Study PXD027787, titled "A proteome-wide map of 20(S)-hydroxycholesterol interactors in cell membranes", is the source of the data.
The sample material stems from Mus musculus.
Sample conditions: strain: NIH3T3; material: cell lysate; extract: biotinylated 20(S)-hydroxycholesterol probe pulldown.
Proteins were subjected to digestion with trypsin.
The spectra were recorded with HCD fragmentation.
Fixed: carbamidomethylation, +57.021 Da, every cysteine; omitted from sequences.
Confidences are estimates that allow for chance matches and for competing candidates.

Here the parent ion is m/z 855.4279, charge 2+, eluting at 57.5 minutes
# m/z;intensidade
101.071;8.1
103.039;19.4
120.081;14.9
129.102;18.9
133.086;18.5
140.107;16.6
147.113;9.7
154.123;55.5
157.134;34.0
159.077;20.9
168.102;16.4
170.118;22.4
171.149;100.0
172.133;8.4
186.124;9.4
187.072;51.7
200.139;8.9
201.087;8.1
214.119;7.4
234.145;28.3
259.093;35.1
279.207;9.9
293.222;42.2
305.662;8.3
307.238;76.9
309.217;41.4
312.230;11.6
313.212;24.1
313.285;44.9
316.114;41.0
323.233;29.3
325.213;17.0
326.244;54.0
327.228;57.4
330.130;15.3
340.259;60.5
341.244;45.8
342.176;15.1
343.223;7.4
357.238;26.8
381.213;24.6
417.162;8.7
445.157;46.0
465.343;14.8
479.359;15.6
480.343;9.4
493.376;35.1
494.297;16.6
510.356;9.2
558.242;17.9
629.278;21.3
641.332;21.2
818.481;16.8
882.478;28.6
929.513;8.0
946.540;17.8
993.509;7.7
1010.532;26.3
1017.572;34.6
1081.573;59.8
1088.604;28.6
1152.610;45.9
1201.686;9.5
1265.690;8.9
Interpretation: DAEELAAQLQM[+15.9949]LFSK (0.99)
Formula: C74H120N18O26S
Precursor mass error: +4.1 ppm
Share of listed intensity explained: 38%
Protein match: Chitobiosyldiphosphodolichol beta-mannosyltransferase (Alg1, Q921Q3)
Residues: 412-426
Taxon: Mus musculus
Precursor neutral mass: 1708.841 Da
Residues the ladder does not order: D1-A2, L9-Q10
Peak identities: [(101.071, "imm. Q"), (120.081, "imm. F"), (129.102, "y1-H2O"), (147.113, "y1"), (159.077, "a2"), (187.072, "b2"), (234.145, "y2"), (316.114, "b3"), (330.130, "int AEE"), (381.213, "y3"), (417.162, "a4"), (445.157, "b4"), (494.297, "y4"), (558.242, "b5"), (629.278, "b6"), (641.332, "y5"), (818.481, "y7-CH4SO"), (882.478, "y7"), (946.540, "y8-CH4SO"), (993.509, "y8-NH3"), (1010.532, "y8"), (1017.572, "y9-CH4SO"), (1081.573, "y9"), (1088.604, "y10-CH4SO"), (1152.610, "y10"), (1265.690, "y11")]